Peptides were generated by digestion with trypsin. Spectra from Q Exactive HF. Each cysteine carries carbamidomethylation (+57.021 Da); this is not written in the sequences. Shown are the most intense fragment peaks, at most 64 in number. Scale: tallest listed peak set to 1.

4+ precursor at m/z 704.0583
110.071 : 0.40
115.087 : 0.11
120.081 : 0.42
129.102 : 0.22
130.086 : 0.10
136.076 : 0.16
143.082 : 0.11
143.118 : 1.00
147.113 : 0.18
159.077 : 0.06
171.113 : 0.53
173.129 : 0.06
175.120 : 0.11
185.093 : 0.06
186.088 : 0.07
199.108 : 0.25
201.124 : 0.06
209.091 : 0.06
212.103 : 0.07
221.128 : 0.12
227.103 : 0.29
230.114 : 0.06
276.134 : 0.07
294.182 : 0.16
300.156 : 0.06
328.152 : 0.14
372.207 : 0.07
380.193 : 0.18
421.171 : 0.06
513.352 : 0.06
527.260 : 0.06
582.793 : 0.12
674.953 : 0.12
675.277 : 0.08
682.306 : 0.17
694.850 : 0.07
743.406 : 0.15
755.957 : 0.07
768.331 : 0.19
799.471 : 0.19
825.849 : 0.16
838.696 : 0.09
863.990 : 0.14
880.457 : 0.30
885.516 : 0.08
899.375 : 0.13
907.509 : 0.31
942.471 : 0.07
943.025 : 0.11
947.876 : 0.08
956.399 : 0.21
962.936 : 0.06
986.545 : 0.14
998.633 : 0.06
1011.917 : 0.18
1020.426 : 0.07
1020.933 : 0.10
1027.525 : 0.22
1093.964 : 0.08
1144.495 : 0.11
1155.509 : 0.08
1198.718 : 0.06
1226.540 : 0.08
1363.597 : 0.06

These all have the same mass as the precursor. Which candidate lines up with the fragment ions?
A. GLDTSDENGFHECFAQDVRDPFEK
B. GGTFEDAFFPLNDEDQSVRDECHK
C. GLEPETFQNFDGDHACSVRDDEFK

Final answer: C, GLEPETFQNFDGDHACSVRDDEFK. b and y ions matched in the spectrum: 4 for A, 1 for B and 16 for C.

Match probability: 0.99
Peaks accounted for: 147.113 y1, 294.182 y2, 1155.509 y9, 1226.540 y10, 1363.597 y11, 682.306 y11^2, 768.331 y13^2, 825.849 y14^2, 899.375 y15^2, 956.399 y16^2, 1020.426 y17^2, 1093.964 y18^2, 1144.495 y19^2, 838.696 y21^3, 171.113 b2, 300.156 b3, 129.102 y1-18, 130.086 y1-17, 947.876 y16-17^2, 1011.917 y17-17^2, 143.118 a2, 199.108 internal-EP-28, 209.091 internal-EP-18, 227.103 internal-EP, 276.134 internal-FQ, 328.152 internal-PET, 110.071 immonium H, 120.081 immonium F, 1020.933 y17^2 13C